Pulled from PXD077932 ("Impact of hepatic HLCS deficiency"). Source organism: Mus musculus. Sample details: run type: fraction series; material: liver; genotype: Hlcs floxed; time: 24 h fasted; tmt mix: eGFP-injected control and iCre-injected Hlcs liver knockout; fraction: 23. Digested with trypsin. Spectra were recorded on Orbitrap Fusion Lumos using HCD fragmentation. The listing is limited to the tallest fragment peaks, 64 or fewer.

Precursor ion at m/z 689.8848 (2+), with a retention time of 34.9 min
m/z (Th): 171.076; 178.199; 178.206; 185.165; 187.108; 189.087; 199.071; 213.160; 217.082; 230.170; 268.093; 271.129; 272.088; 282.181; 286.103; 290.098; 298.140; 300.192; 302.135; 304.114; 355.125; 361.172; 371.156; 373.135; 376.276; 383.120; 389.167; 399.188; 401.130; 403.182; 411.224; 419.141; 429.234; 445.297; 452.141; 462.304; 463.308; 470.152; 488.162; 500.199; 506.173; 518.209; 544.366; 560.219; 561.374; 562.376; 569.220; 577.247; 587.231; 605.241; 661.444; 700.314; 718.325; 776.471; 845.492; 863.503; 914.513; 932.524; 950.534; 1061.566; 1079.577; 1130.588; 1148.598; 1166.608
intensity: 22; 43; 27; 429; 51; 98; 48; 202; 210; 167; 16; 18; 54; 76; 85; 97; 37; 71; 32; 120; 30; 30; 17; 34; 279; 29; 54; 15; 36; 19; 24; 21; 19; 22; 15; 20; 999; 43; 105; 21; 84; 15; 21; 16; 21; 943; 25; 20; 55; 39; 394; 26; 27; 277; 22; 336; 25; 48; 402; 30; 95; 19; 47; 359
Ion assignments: 185.165 -> a2, 187.108 -> int(VS), 189.087 -> int(SE-CO), 199.071 -> int(SE-H2O), 213.160 -> b2, 217.082 -> int(SE), 230.170 -> intact tag, 272.088 -> int(SSD-H2O), 282.181 -> b3-H2O, 286.103 -> int(SES-H2O), 290.098 -> int(SSD), 300.192 -> b3, 302.135 -> int(SDV), 304.114 -> int(SES), 376.276 -> y1, 389.167 -> int(SSDV), 403.182 -> int(VSES), 411.224 -> b4-H2O, 419.141 -> int(ESSD), 429.234 -> b4, 445.297 -> y2-H2O, 463.308 -> y2, 544.366 -> y3-H2O, 562.376 -> y3, 661.444 -> y4, 700.314 -> b7-H2O, 718.325 -> b7, 776.471 -> y5, 845.492 -> y6-H2O, 863.503 -> y6, 932.524 -> y7-H2O, 950.534 -> y7, 1061.566 -> y8-H2O, 1079.577 -> y8, 1148.598 -> y9-H2O, 1166.608 -> y9
Match: LVSESSDVVSK[TMT6plex]
Estimated confidence: 99%
Competing matches: none in contention
Formula: C56[13C]4H104N13[15N]O22
Precursor mass error: -0.3 ppm
Explained intensity: 88%
Bonds covered: 9 of 10
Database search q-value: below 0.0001
Taxon: Mus musculus
Measured neutral mass: 1377.755 Da